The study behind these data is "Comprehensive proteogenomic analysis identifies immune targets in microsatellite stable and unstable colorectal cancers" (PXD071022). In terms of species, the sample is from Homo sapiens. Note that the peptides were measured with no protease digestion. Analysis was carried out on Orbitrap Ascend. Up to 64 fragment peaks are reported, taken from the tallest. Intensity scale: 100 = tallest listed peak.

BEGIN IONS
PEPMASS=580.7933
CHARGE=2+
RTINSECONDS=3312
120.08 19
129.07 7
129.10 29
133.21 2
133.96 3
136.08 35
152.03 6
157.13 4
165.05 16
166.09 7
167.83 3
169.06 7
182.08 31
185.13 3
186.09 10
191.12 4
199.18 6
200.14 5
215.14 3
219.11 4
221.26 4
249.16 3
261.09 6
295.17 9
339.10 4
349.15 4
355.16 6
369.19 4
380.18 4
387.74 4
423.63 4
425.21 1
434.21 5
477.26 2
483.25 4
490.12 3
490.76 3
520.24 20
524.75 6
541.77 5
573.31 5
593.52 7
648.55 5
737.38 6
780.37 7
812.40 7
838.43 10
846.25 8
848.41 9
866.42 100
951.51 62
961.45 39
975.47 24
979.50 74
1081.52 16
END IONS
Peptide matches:
1) AKSRYMELY (0.98)
Mods: none
Formula: C52H81N13O15S
Intensity explained: 57%
Backbone bonds with an ion: 4 of 8
From protein: Cullin-1 (CUL1, Q13616)
Protein's organism: Homo sapiens
Order not shown by the fragments: A1-K2, S3-M6
Fragment matches: 136.08: Y immonium; 182.08: y1; 200.14: b2; 261.09: int. ME; 295.17: y2; 369.19: b6++; 425.21: b7-NH3++; 737.38: b6; 838.43: a7; 848.41: b7-H2O; 866.42: b7; 951.51: a8; 961.45: y7; 979.50: b8